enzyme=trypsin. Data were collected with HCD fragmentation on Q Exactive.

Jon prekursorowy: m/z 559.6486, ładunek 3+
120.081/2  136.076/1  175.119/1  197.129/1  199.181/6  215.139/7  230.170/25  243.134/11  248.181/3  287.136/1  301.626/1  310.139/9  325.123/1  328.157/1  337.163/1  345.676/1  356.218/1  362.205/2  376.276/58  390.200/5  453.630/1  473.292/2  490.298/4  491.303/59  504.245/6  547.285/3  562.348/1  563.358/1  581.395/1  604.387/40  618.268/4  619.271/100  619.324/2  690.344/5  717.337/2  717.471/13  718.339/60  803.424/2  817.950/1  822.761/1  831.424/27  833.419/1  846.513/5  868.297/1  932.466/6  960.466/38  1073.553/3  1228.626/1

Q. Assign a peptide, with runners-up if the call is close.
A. (+229.16)-C(+57.02)NDVLELLDK(+229.16), probability 99%

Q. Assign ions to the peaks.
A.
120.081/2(n/a)  136.076/1(n/a)  175.119/1(n/a)  197.129/1(n/a)  199.181/6(n/a)  215.139/7(internal-LE-CO)  230.170/25(cleaved tag)  243.134/11(internal-LE)  248.181/3(n/a)  287.136/1(n/a)  301.626/1(n/a)  310.139/9(n/a)  325.123/1(n/a)  328.157/1(n/a)  337.163/1(n/a)  345.676/1(n/a)  356.218/1(internal-LEL)  362.205/2(a1)  376.276/58(y1)  390.200/5(b1)  453.630/1(n/a)  473.292/2(y2-H2O)  490.298/4(n/a)  491.303/59(y2)  504.245/6(b2)  547.285/3(n/a)  562.348/1(n/a)  563.358/1(n/a)  581.395/1(n/a)  604.387/40(y3)  618.268/4(n/a)  619.271/100(b3)  619.324/2(n/a)  690.344/5(a4)  717.337/2(n/a)  717.471/13(y4)  718.339/60(b4)  803.424/2(a5)  817.950/1(n/a)  822.761/1(n/a)  831.424/27(b5)  833.419/1(n/a)  846.513/5(y5)  868.297/1(n/a)  932.466/6(a6)  960.466/38(b6)  1073.553/3(b7)  1228.626/1(n/a)

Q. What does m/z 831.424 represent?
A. That's b5 at m/z 831.424, in other words the first 5 residues (CNDVL), charge 1+.

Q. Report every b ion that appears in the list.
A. b1, b2, b3, b4, b5, b6 and b7.

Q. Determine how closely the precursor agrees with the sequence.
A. The error is +1.1 ppm, given a calculated m/z of 559.6480.

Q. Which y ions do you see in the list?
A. y1, y2, y3, y4 and y5.